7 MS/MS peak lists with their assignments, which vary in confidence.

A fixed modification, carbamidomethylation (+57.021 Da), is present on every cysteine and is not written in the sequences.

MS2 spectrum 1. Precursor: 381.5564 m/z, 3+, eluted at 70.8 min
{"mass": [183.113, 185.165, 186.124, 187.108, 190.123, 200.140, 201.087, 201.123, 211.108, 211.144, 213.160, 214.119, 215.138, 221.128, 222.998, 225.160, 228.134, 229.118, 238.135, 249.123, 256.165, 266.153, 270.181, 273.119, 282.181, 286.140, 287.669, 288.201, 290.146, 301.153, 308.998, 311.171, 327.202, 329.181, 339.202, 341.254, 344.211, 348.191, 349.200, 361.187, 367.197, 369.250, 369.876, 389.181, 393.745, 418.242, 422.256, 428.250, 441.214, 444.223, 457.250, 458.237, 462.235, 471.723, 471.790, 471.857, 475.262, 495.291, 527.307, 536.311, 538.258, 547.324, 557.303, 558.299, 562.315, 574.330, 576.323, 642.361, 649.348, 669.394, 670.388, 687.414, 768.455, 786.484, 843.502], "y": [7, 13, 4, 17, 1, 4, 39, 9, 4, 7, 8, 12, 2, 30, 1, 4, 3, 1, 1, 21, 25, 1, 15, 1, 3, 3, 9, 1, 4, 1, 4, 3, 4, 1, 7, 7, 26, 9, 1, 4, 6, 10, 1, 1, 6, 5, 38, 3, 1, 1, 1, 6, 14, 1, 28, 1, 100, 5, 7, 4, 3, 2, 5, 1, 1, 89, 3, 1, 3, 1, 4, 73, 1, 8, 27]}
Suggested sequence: AEVGVLVGKDR, probability 99%
PTMs: none
Theoretical neutral mass: 1141.6455 Da
Explained intensity: 74%
Cleavages seen: 9 of 10
Measured neutral mass: 1141.647 Da
Identified fragments: [(185.165, "internal-VL-CO"), (186.124, "internal-GK"), (201.087, "b2"), (201.123, "internal-EV-CO"), (211.108, "internal-EV-H2O"), (213.160, "internal-VL"), (229.118, "internal-EV"), (238.135, "y4^2"), (256.165, "internal-VGV"), (270.181, "internal-GVL"), (273.119, "y2-NH3"), (286.140, "internal-EVG"), (287.669, "y5^2"), (290.146, "y2"), (301.153, "internal-GKD"), (344.211, "y6^2"), (369.250, "internal-VGVL"), (393.745, "y7^2"), (418.242, "y3"), (422.256, "y8^2"), (457.250, "y4-H2O"), (458.237, "y4-NH3"), (471.790, "y9^2"), (475.262, "y4"), (527.307, "y10-H2O^2"), (536.311, "y10^2"), (557.303, "y5-NH3"), (574.330, "y5"), (670.388, "y6-NH3"), (687.414, "y6"), (786.484, "y7"), (843.502, "y8")]

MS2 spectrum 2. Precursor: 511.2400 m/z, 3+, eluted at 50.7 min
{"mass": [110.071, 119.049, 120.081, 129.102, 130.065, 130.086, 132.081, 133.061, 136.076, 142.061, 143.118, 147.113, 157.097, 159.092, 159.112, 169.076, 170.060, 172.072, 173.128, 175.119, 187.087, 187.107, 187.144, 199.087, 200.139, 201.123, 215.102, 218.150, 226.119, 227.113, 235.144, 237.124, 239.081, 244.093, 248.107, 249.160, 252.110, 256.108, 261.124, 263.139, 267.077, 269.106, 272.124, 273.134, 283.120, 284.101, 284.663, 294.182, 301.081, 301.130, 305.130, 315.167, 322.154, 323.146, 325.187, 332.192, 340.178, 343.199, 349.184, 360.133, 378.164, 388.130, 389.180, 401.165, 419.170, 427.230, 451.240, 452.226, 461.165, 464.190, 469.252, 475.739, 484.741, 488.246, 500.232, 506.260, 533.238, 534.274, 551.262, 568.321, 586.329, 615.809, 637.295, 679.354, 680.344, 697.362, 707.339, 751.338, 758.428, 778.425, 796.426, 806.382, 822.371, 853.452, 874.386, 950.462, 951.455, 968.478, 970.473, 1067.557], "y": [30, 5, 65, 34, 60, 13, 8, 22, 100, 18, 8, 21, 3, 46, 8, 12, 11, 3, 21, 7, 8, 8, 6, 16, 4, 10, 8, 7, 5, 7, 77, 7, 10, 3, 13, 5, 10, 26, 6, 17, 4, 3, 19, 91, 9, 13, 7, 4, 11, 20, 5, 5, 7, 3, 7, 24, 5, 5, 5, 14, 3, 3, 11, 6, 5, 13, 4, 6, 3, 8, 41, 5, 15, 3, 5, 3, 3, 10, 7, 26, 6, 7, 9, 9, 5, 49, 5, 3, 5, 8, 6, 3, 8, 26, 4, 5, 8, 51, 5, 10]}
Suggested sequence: NWYVDGVEVHNAK with an M+1 precursor, probability 90%
PTMs: none
Theoretical neutral mass: 1529.7263 Da
Explained intensity: 64%
Cleavages seen: 11 of 12
Measured neutral mass: 1530.698 Da (M+1 peak)
Identified fragments: [(110.071, "Imm-H"), (129.102, "y1-H2O"), (130.086, "y1-NH3"), (136.076, "Imm-Y"), (147.113, "y1"), (157.097, "internal-GV"), (159.092, "Imm-W"), (187.107, "internal-VD-CO"), (200.139, "y2-H2O"), (201.123, "y2-NH3"), (215.102, "internal-VD"), (218.150, "y2"), (235.144, "internal-YV-CO"), (252.110, "internal-HN"), (263.139, "internal-YV"), (272.124, "internal-VDG"), (273.134, "a2"), (283.120, "b2-H2O"), (284.101, "b2-NH3"), (284.663, "y5^2"), (301.130, "b2"), (315.167, "y3-NH3"), (323.146, "internal-HNA"), (332.192, "y3"), (340.178, "y6-H2O^2"), (349.184, "y6^2"), (378.164, "internal-YVD"), (401.165, "internal-DGVE"), (427.230, "y8^2"), (451.240, "y4-H2O"), (452.226, "y4-NH3"), (464.190, "b3"), (469.252, "y4"), (475.739, "y9-H2O^2"), (484.741, "y9^2"), (534.274, "y10^2"), (568.321, "y5"), (615.809, "y11^2"), (679.354, "y6-H2O"), (680.344, "y6-NH3"), (697.362, "y6"), (778.425, "y7-H2O"), (796.426, "y7"), (853.452, "y8"), (950.462, "y9-H2O"), (951.455, "y9-NH3"), (968.478, "y9"), (1067.557, "y10")]

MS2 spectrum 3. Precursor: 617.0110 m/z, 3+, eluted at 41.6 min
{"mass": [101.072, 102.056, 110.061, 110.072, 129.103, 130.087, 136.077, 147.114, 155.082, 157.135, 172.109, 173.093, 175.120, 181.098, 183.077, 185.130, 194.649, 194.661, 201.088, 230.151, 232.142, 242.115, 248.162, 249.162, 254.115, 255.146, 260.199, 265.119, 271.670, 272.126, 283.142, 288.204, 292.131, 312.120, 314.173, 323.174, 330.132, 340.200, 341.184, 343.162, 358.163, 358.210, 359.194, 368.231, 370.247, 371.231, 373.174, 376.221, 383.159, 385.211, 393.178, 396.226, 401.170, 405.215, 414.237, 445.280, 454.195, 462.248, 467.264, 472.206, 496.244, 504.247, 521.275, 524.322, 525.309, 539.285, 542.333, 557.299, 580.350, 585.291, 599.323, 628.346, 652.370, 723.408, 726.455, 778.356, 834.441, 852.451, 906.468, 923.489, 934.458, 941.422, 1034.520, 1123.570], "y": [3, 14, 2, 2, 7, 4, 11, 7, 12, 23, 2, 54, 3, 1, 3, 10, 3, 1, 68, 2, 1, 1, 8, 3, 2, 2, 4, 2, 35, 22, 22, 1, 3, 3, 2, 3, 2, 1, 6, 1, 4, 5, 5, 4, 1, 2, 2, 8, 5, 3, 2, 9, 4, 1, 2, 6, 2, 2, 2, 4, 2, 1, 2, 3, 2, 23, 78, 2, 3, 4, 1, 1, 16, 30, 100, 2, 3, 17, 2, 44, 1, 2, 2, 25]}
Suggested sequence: (ac)-IARKSKAEAEALYQTK, probability 80%
Measured neutral mass: 1848.011 Da
Identified fragments: [(101.072, "Imm-Q"), (102.056, "Imm-E"), (129.103, "y1-H2O"), (130.087, "y1-NH3"), (136.077, "Imm-Y"), (147.114, "y1"), (157.135, "internal-AL-CO"), (173.093, "internal-AE-CO"), (183.077, "internal-AE-H2O"), (185.130, "internal-AL"), (201.088, "internal-AE"), (230.151, "y2-H2O"), (248.162, "y2"), (254.115, "internal-AEA-H2O"), (272.126, "internal-AEA"), (292.131, "internal-YQ"), (312.120, "internal-EAE-H2O"), (314.173, "internal-EAL"), (330.132, "internal-EAE"), (358.210, "y3-H2O"), (359.194, "y3-NH3"), (376.221, "y3"), (385.211, "internal-AEAL"), (393.178, "internal-YQT"), (401.170, "internal-AEAE"), (405.215, "internal-LYQ"), (462.248, "y8^2"), (521.275, "y4-H2O"), (539.285, "y4"), (652.370, "y5"), (723.408, "y6"), (834.441, "y7-H2O"), (852.451, "y7"), (906.468, "y8-NH3"), (923.489, "y8"), (1034.520, "y9-H2O"), (1123.570, "y10")]

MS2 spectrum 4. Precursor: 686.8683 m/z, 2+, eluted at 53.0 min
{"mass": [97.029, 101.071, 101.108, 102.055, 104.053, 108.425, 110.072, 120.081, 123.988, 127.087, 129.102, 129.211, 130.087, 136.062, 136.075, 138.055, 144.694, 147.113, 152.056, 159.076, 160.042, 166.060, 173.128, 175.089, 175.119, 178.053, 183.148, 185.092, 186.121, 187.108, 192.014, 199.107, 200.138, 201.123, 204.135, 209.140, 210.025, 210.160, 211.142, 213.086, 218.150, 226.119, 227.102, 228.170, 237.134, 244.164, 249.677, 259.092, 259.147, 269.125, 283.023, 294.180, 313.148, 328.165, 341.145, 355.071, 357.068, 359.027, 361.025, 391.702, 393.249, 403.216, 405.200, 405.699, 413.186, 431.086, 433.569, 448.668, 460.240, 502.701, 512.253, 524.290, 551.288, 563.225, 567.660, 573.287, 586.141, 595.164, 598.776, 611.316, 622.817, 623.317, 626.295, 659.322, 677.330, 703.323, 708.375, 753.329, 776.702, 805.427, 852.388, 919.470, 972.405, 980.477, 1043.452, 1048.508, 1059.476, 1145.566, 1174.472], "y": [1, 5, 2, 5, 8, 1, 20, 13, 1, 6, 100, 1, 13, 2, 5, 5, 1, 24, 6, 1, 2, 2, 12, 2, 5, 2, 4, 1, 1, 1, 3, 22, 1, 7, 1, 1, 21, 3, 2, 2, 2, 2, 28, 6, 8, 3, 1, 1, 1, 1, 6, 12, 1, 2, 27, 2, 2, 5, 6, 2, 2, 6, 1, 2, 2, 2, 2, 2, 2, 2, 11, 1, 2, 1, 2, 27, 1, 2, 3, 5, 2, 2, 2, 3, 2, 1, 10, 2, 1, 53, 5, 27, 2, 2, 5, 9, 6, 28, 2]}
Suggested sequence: KVPENPPSMVFK, probability 99%
PTMs: none
Theoretical neutral mass: 1371.7221 Da
Explained intensity: 60%
Cleavages seen: 11 of 11
Measured neutral mass: 1371.722 Da
Identified fragments: [(101.108, "a1"), (102.055, "Imm-E"), (104.053, "Imm-M"), (120.081, "Imm-F"), (129.102, "y1-H2O"), (130.087, "y1-NH3"), (147.113, "y1"), (210.160, "b2-H2O"), (211.142, "b2-NH3"), (228.170, "b2"), (294.180, "y2"), (341.145, "internal-PEN"), (393.249, "y3"), (403.216, "y7^2"), (413.186, "internal-PPSM"), (460.240, "y8^2"), (512.253, "internal-PPSMV"), (524.290, "y4"), (551.288, "b5-NH3"), (573.287, "y10^2"), (611.316, "y5"), (622.817, "y11^2"), (623.317, "y11^2+i"), (659.322, "internal-PPSMVF"), (708.375, "y6"), (805.427, "y7"), (919.470, "y8"), (980.477, "b9"), (1048.508, "y9"), (1145.566, "y10")]

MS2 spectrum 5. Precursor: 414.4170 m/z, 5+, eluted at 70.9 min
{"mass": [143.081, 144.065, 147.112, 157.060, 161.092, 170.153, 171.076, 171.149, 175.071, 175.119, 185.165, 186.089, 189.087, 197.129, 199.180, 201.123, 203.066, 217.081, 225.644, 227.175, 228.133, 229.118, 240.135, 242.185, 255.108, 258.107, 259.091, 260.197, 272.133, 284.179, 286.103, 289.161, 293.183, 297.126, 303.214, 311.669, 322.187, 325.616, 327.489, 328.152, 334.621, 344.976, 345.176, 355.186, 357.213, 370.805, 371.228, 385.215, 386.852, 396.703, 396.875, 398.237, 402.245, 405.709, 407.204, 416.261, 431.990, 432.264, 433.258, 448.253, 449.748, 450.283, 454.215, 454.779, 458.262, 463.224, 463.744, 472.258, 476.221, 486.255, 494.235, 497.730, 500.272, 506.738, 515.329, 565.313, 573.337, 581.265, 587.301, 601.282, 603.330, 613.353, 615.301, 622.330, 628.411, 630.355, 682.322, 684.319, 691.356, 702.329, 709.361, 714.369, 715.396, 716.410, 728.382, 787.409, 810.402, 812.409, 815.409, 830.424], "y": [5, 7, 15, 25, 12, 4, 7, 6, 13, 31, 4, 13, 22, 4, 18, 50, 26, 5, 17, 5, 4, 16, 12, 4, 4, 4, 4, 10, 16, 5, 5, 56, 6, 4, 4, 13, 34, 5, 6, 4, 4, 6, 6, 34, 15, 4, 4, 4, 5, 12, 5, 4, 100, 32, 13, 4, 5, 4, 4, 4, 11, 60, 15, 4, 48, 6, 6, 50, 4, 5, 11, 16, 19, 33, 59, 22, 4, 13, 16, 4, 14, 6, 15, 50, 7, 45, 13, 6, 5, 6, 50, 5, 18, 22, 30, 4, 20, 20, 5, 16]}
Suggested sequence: KTDLEKDIISDTSGDFRK, probability 99%
PTMs: none
Theoretical neutral mass: 2067.0484 Da
Explained intensity: 41%
Cleavages seen: 15 of 17
Measured neutral mass: 2067.049 Da
Identified fragments: [(147.112, "y1"), (225.644, "y3^2"), (303.214, "y2"), (311.669, "y5^2"), (328.152, "b3-NH3"), (345.176, "b3"), (355.186, "y6^2"), (357.213, "internal-KDI"), (371.228, "internal-LEK"), (396.703, "y7-H2O^2"), (405.709, "y7^2"), (407.204, "b7-NH3^2"), (433.258, "y3-NH3"), (450.283, "y3"), (454.215, "y8-H2O^2"), (458.262, "b4"), (463.224, "y8^2"), (463.744, "b8-NH3^2"), (472.258, "b8^2"), (486.255, "internal-DLEK"), (497.730, "y9-H2O^2"), (506.738, "y9^2"), (565.313, "y4"), (587.301, "b5"), (622.330, "y5"), (691.356, "y6-H2O"), (709.361, "y6"), (715.396, "b6"), (810.402, "y7"), (812.409, "b7-H2O"), (830.424, "b7")]

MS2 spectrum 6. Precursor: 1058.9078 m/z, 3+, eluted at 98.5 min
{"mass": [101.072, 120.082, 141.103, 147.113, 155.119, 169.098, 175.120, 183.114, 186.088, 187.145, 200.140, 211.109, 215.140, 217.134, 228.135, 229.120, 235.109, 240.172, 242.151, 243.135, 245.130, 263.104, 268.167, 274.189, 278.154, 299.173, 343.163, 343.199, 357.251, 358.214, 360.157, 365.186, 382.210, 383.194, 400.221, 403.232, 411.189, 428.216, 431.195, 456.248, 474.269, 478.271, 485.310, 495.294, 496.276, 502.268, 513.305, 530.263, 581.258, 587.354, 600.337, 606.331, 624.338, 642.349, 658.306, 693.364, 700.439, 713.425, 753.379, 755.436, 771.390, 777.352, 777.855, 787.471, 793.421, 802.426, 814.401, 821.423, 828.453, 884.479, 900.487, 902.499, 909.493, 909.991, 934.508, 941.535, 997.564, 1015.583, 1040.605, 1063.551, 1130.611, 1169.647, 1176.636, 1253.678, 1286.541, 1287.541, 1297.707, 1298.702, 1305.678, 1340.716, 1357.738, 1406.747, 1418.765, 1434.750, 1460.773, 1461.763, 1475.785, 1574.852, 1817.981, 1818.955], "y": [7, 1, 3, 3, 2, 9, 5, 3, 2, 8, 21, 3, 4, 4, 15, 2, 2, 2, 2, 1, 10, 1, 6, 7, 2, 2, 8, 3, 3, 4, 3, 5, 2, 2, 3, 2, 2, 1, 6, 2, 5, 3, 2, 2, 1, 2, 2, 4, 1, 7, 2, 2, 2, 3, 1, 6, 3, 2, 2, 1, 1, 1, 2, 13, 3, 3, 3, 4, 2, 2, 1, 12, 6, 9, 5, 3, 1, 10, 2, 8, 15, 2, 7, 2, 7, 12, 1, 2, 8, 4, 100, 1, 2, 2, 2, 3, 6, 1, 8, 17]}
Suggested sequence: (ac)-TSKTEITELRRTLQGLEIELQSQLSMK, probability 99%
PTMs: acetylation on the N-terminus
Theoretical neutral mass: 3173.6966 Da
Explained intensity: 41%
Cleavages seen: 15 of 26
Measured neutral mass: 3173.702 Da
Identified fragments: [(101.072, "Imm-Q"), (147.113, "y1"), (278.154, "y2"), (299.173, "internal-LQG"), (343.199, "internal-TLQ"), (365.186, "y3"), (400.221, "internal-TLQG"), (428.216, "internal-QGLE"), (478.271, "y4"), (606.331, "y5"), (693.364, "y6"), (793.421, "y14-H2O^2"), (802.426, "y14^2"), (821.423, "y7"), (900.487, "y16-H2O^2"), (909.493, "y16^2"), (909.991, "y16^2+i"), (934.508, "y8"), (1063.551, "y9"), (1176.636, "y10"), (1305.678, "y11"), (1340.716, "b11-NH3"), (1357.738, "b11"), (1418.765, "y12"), (1475.785, "y13"), (1817.981, "y16")]

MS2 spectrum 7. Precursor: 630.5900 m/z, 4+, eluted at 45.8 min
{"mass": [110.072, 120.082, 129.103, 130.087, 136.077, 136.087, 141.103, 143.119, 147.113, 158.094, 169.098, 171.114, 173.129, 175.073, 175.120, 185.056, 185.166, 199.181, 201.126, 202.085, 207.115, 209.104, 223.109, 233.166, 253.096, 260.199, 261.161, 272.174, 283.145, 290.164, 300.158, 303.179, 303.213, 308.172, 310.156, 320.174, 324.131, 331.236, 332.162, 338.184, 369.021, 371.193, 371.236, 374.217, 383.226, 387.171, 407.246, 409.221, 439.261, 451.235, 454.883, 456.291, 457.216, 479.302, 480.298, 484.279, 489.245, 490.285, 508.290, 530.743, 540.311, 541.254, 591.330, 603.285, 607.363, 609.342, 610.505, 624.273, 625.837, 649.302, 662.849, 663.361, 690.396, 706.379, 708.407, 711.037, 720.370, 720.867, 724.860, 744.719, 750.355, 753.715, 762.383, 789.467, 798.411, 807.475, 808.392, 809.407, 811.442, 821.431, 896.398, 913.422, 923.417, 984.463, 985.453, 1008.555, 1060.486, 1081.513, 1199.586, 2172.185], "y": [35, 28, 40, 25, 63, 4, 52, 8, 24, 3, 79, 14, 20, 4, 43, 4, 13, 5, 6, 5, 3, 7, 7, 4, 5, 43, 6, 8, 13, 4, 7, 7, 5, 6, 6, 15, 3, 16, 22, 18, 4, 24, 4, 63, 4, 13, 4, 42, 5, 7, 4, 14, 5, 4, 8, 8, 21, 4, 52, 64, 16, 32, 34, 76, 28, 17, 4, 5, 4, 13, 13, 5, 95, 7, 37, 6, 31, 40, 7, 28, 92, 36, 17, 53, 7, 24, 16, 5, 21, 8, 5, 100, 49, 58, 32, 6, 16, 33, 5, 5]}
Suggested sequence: (ac)-YLGKKVTHAVVTVPAYFNDAQR, probability 90%
PTMs: acetylation on the N-terminus
Theoretical neutral mass: 2518.3332 Da
Explained intensity: 36%
Cleavages seen: 10 of 21
Measured neutral mass: 2518.331 Da
Identified fragments: [(110.072, "Imm-H"), (120.082, "Imm-F"), (136.077, "Imm-Y"), (158.094, "y1-NH3"), (175.120, "y1"), (303.179, "y2"), (308.172, "internal-HAV"), (320.174, "internal-VTH-H2O"), (332.162, "internal-PAY"), (338.184, "internal-VTH"), (374.217, "y3"), (409.221, "internal-VTHA"), (457.216, "y7^2"), (489.245, "y4"), (541.254, "y9^2"), (603.285, "y5"), (750.355, "y6"), (896.398, "y7-NH3"), (913.422, "y7"), (984.463, "y8"), (1008.555, "y18^2"), (1081.513, "y9")]

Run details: Material from Homo sapiens was analysed. Fragment ions were generated by HCD.